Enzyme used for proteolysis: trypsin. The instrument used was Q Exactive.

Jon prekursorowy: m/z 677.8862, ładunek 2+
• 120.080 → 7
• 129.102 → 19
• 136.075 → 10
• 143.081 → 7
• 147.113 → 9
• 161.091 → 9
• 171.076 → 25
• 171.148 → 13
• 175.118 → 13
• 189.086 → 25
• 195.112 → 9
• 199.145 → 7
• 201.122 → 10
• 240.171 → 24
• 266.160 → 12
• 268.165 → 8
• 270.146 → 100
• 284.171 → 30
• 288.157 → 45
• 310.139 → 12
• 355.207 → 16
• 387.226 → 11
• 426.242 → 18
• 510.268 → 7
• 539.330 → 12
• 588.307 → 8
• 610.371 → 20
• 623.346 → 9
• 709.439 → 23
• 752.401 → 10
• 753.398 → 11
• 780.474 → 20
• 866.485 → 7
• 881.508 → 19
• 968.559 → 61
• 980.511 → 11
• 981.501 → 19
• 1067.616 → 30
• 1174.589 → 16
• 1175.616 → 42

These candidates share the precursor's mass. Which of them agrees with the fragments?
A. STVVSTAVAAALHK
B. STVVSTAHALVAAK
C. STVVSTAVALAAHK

(C)

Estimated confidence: 0.99
Identified fragments:
ion	m/z
y1	147.113
y2	284.171
y3	355.207
y4	426.242
y5	539.330
y6	610.371
y7	709.439
y8	780.474
y9	881.508
y10	968.559
y11	1067.616
b2	189.086
b3	288.157
b4	387.226
y1-H2O	129.102
y2-H2O	266.160
b2-H2O	171.076
b3-H2O	270.146
a2	161.091
internal AA	143.081
internal VV-CO	171.148
internal VV	199.145
internal TV	201.122